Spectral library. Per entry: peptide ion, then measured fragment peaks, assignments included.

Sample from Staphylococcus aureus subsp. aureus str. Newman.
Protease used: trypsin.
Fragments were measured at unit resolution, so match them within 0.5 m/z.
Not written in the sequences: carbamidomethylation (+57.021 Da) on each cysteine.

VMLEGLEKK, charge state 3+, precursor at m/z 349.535
703.52/1%;574.39/3% "y_5+"
542.25/2%;503.50/3%
490.49/1%;474.35/50% "y_8++"
473.52/1%;408.81/100% "y_7++"
399.86/1%;396.65/1%
390.53/1%;389.16/1%
343.06/4%;340.54/3%
333.52/2%;332.26/1%
331.27/2%;303.16/2%
287.76/3% "y_5++";275.23/2% "y_2+"
243.15/2%;231.05/9% "b_2+"
203.11/14% "a_2+";155.08/7%
Confidence in the match: 99%